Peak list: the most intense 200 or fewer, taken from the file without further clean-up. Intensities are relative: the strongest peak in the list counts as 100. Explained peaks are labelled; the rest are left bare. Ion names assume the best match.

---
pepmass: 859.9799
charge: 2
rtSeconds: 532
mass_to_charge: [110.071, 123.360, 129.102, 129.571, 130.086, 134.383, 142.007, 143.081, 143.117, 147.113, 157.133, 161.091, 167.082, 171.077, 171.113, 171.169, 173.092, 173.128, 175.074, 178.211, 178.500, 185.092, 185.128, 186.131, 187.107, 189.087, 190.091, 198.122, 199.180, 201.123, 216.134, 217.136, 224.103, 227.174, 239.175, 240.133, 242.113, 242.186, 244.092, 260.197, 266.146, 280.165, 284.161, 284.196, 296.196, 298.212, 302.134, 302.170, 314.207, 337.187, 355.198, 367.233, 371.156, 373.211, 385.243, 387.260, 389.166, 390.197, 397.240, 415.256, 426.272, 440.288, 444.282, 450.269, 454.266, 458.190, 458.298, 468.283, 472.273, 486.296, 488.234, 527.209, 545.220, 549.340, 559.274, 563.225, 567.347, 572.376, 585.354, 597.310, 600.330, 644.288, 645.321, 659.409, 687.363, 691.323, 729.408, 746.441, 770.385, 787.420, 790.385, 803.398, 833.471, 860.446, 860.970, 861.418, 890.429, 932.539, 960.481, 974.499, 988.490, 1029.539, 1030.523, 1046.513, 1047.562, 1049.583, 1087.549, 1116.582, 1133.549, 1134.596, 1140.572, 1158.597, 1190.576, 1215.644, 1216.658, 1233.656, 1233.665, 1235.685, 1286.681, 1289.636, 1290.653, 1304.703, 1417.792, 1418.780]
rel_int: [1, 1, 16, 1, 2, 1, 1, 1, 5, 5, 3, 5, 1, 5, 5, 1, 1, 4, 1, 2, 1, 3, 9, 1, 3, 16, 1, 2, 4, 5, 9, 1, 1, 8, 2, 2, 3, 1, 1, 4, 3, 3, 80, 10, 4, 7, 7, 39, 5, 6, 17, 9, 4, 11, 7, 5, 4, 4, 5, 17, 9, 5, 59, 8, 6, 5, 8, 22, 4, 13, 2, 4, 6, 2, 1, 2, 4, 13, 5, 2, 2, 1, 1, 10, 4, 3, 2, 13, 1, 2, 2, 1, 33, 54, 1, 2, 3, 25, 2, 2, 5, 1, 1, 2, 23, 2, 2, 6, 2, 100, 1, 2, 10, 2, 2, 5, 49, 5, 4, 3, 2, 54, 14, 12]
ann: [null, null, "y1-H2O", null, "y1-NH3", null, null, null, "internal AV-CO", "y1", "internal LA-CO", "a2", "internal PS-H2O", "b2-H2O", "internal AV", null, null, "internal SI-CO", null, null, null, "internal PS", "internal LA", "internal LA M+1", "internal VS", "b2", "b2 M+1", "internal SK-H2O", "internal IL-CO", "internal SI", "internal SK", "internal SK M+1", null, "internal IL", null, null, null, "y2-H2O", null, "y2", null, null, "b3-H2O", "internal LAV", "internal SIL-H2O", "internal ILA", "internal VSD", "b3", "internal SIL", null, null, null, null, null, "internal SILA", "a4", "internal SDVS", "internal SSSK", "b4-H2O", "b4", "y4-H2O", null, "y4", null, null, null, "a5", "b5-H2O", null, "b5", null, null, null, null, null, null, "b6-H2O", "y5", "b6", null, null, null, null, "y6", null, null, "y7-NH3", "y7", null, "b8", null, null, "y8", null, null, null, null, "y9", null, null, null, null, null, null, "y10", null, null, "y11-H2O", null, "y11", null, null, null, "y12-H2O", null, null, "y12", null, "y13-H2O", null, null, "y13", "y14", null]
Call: TSILAVSDVSSSKPSIK
Chance of being right: 0.99
Competing matches: -
Formula: C74H131N19O27
Precursor error: -0.5 ppm
Matched intensity: 75%
Backbone bonds with an ion: 14 of 16
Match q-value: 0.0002

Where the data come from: The peptides come from proteins digested with trypsin. Mass spectrometer used: Orbitrap Fusion Lumos.